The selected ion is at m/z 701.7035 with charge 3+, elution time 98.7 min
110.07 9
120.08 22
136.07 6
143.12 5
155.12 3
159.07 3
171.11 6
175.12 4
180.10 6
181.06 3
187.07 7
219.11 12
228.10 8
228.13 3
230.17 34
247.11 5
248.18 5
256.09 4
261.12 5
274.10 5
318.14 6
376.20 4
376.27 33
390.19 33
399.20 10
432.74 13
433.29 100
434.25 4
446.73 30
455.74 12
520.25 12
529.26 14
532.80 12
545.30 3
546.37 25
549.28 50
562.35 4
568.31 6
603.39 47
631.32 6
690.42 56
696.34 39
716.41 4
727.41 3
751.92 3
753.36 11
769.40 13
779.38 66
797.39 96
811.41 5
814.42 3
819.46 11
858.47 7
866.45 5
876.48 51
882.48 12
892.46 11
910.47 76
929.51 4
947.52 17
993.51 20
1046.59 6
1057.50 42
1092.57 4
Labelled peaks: y1 +K(+229.16) 376.27, y2 +G 433.29, y3 +L 546.37, y4 +G 603.39, y5 +S 690.42, y6 +E 819.46, y7 +G 876.48, y8 +A 947.52, y9 +V 1046.59, b2 +(+229.16)-GF 434.25, b3 +D 549.28, b4 +F 696.34, b5 +T 797.39, b6 +L 910.47, b7 +M(+15.99) 1057.50, y7-H2O 858.47, y8-H2O 929.51, y13-NH3++ 769.40, b5-H2O 779.38, b6-H2O 892.46, b7-CH4SO 993.51, b8-CH4SO 1092.57, a6 882.48, VA-CO internal 143.12, GE-CO internal 159.07, VA internal 171.11, GE internal 187.07, M(+15.99)V-CO internal 219.11, VAG internal 228.13, M(+15.99)V internal 247.11, GES-H2O internal 256.09, LM(+15.99) internal 261.12, GES internal 274.10, M(+15.99)VA internal 318.14, immonium F 120.08, intact tag 230.17
Likeliest peptide: (+229.16)-GFDFTLM(+15.99)VAGESGLGK(+229.16)
Posterior probability: 99%
Competing matches: none
Modifications: a TMT 6/10/11-plex tag on the N-terminus, oxidation on M7 and a TMT 6/10/11-plex tag on K16
Elemental formula: C89[13C]8H153N19[15N]2O28S
Theoretical neutral mass: 2102.1124 Da
Precursor mass error: -11.3 ppm
Backbone bonds with an ion: 14 of 15
Precursor neutral mass: 2102.089 Da
Order not shown by the fragments: G1-F2

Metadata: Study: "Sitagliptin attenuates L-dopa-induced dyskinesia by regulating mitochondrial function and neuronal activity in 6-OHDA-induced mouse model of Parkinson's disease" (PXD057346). Sample species: Mus musculus. Digestion was done with trypsin. Instrument and fragmentation method: Orbitrap Exploris 240, HCD.